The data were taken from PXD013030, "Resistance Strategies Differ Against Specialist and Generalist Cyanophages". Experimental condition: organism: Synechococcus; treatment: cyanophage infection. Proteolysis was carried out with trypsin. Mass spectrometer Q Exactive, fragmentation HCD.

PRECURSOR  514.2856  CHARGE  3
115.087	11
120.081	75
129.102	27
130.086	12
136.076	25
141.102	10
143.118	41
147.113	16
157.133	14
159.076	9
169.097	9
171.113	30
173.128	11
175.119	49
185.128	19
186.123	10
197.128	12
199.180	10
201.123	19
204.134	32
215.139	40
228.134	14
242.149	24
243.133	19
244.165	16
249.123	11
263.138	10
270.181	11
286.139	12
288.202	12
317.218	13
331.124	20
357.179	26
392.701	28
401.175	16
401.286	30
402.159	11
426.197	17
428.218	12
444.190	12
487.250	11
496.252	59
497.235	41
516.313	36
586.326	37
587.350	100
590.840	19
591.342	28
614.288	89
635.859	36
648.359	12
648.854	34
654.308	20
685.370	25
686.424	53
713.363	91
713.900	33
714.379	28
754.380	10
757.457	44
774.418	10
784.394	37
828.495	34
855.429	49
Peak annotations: 587.35 y5, 713.36 b7, 614.29 b6, 686.42 y6, 175.12 y1, 855.43 b9, 757.46 y7, 143.12 internal-LG-CO, 784.39 b8, 516.31 y4, 828.50 y8, 171.11 internal-LG, 401.29 y3, 392.70 b8++, 357.18 b7++, 242.15 internal-VAA, 228.13 internal-GVA, 428.22 b9++, 288.20 y2, 286.14 internal-GDL, 270.18 internal-LGV
Match: RDGDLGVAAVADLLR - 99%
Modified residues: none
Precursor error: -1.3 ppm
Intensity explained: 48%
Backbone bonds with an ion: 9 of 14
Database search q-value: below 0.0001
Precursor neutral mass: 1539.835 Da
Residues whose order the peaks leave open: R1-G6